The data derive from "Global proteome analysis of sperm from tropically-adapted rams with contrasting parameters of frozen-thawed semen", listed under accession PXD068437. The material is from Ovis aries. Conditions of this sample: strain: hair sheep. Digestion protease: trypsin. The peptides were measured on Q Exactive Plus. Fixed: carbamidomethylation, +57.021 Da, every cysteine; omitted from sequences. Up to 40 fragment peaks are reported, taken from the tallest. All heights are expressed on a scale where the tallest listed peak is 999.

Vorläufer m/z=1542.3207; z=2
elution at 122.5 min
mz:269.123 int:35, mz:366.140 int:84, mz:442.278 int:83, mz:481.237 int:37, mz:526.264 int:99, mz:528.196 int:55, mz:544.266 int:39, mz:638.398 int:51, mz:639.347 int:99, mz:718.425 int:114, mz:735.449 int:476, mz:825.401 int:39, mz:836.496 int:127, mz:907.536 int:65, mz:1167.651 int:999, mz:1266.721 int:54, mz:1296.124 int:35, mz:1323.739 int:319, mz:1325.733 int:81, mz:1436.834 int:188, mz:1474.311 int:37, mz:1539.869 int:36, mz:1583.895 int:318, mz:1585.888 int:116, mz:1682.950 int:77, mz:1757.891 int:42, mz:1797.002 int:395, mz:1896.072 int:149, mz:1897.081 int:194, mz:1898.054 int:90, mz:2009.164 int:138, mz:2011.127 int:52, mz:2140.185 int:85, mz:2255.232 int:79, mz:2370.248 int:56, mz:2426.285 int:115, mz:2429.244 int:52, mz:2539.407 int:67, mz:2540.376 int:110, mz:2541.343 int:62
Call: GTQASVLGNDMLVNVFLGVPYATPPVGPLR via the M+1 peak - 0.70; or GTQASVLGN[Deamidated]DMLVNVFLGVPYATPPVGPLR - 0.25
The extra dalton could be deamidation or an isotope peak.
Identified fragments for the first candidate:
mz:269.123 int:35 = b3-H2O+, mz:366.140 int:84 = n/a, mz:442.278 int:83 = y4+, mz:481.237 int:37 = n/a, mz:526.264 int:99 = b6-H2O+, mz:528.196 int:55 = n/a, mz:544.266 int:39 = b6+, mz:638.398 int:51 = y6+, mz:639.347 int:99 = b7-H2O+, mz:718.425 int:114 = y7-NH3+, mz:735.449 int:476 = y7+, mz:825.401 int:39 = n/a, mz:836.496 int:127 = y8+, mz:907.536 int:65 = y9+, mz:1167.651 int:999 = y11+, mz:1266.721 int:54 = y12+, mz:1296.124 int:35 = n/a, mz:1323.739 int:319 = y13+, mz:1325.733 int:81 = n/a, mz:1436.834 int:188 = y14+, mz:1474.311 int:37 = n/a, mz:1539.869 int:36 = n/a, mz:1583.895 int:318 = y15+, mz:1585.888 int:116 = n/a, mz:1682.950 int:77 = y16+, mz:1757.891 int:42 = n/a, mz:1797.002 int:395 = y17+, mz:1896.072 int:149 = y18+, mz:1897.081 int:194 = y18+ iso1, mz:1898.054 int:90 = n/a, mz:2009.164 int:138 = y19+, mz:2011.127 int:52 = n/a, mz:2140.185 int:85 = y20+, mz:2255.232 int:79 = y21+, mz:2370.248 int:56 = n/a, mz:2426.285 int:115 = y23+, mz:2429.244 int:52 = n/a, mz:2539.407 int:67 = n/a, mz:2540.376 int:110 = n/a, mz:2541.343 int:62 = n/a